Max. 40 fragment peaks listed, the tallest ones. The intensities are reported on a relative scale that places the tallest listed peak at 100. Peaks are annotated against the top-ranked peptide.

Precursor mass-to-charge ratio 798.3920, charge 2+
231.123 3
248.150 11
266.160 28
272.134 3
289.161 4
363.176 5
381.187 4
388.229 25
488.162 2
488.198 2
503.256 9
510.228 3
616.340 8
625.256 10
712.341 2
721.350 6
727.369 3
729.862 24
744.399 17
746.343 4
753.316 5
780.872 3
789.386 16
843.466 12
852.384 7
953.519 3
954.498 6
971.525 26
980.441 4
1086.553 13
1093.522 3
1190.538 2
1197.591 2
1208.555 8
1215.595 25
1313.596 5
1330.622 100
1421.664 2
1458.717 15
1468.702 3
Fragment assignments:
| m/z | ion |
|---|---|
| 289.161 | y2 +NR |
| 388.229 | y3 +V |
| 503.256 | y4 +D |
| 616.340 | y5 +L |
| 744.399 | y6 +Q |
| 843.466 | y7 +V |
| 971.525 | y8 +Q |
| 1086.553 | y9 +D |
| 1215.595 | y10 +E |
| 1330.622 | y11 +D |
| 1458.717 | y12 +K |
| 729.862 | y12^2 |
| 266.160 | b2 +HK |
| 381.187 | b3 +D |
| 510.228 | b4 +E |
| 625.256 | b5 +D |
| 753.316 | b6 +Q |
| 852.384 | b7 +V |
| 980.441 | b8 +Q |
| 1093.522 | b9 +L |
| 1208.555 | b10 +D |
| 1421.664 | b12 +VN |
| 272.134 | y2-NH3 |
| 727.369 | y6-NH3 |
| 953.519 | y8-H2O |
| 954.498 | y8-NH3 |
| 1197.591 | y10-H2O |
| 1313.596 | y11-NH3 |
| 721.350 | y12-NH3^2 |
| 248.150 | b2-H2O |
| 363.176 | b3-H2O |
| 1190.538 | b10-H2O |
| 789.386 | precursor-H2O^2 |
| 488.162 | int. DEDQ |
| 488.198 | int. KDED |
First choice: HKDEDQVQLDVNR - 99%
Modified residues: none | Calculated mass: 1594.7699 Da | Error: -0.3 ppm | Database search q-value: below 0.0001 | Protein match: Rab GTPase activator-like protein (CTHT_0029820, G0S8G7) | Protein positions: 126-138 | Species: Chaetomium thermophilum | Observed mass: 1594.769 Da

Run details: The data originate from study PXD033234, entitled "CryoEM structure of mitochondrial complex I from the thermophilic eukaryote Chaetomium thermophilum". Organism of origin: Thermochaetoides thermophila. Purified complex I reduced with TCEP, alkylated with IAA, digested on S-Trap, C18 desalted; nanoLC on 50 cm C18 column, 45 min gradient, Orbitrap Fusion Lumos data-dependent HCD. Experimental condition: material: purified mitochondrial complex I. Digestion enzyme: trypsin. The instrument was Orbitrap Fusion Lumos, and the fragmentation method was HCD.